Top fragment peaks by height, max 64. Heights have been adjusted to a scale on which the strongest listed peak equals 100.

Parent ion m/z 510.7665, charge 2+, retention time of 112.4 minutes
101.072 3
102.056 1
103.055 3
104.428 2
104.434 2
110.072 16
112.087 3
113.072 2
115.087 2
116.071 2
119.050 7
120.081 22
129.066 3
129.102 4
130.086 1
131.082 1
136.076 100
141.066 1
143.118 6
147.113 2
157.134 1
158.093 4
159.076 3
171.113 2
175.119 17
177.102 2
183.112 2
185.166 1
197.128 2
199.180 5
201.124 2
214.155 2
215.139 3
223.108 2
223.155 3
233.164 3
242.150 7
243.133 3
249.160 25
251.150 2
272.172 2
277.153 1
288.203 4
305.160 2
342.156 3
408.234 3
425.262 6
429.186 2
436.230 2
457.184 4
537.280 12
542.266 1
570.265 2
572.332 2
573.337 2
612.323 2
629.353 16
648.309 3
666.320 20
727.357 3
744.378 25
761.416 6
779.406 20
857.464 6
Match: YLDGFHIR (confidence 0.99)
Precursor error: -0.4 ppm
Share of listed intensity explained: 63%
Bonds covered: 7 of 7
Order not shown by the fragments: none
Fragment matches: y1 (175.119), y2 (288.203), y3 (425.262), y4 (572.332), y5 (629.353), y6 (744.378), y7 (857.464), b2 (277.153), y1-17 (158.093), y3-17 (408.234), y5-17 (612.323), y6-17 (727.357), a2 (249.160), internal HI-28 (223.155), internal HI (251.150), internal GFH (342.156), internal DGFH (457.184), imm H (110.072), imm R-17 (112.087), imm F (120.081), imm Y (136.076)
Likely also present: AGIIETNFR [z=2] - b2 (129.066), b3 (242.150), y3 (436.230), y4 (537.280), y5 (666.320), y6 (779.406)

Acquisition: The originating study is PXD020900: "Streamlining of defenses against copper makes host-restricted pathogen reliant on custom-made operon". Organism: Bordetella bronchiseptica. Proteins were digested with trypsin. Mass spectrometer: Q Exactive.